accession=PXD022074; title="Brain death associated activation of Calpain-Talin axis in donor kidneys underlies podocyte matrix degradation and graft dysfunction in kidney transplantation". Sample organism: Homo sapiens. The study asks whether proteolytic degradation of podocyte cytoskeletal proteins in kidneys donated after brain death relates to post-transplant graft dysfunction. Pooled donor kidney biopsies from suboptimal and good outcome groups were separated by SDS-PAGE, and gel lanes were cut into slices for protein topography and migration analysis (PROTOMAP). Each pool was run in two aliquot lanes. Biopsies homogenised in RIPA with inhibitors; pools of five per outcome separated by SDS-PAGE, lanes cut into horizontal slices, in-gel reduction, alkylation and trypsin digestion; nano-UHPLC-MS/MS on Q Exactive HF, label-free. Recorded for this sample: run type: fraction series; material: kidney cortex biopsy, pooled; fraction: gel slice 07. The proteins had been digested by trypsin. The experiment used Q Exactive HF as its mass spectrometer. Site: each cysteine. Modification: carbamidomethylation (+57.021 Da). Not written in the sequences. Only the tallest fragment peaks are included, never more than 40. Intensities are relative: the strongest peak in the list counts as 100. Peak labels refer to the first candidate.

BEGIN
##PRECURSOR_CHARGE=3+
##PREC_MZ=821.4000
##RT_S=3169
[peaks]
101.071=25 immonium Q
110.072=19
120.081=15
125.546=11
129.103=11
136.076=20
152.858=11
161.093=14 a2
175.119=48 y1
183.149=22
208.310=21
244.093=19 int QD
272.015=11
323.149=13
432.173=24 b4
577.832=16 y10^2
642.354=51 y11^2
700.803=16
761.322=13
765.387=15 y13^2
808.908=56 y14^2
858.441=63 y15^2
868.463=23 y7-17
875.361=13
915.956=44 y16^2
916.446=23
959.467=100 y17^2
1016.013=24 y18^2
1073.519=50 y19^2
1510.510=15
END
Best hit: STQDLSDVSMDEVGIPLRNTER - 90%
Molecular formula: C100H168N30O40S
Theoretical neutral mass: 2461.1755 Da
Precursor error: +1.1 ppm
Intensity explained: 71%
Source protein: Sorbin and SH3 domain-containing protein 1 (SORBS1, Q9BX66)
Residues: 369-390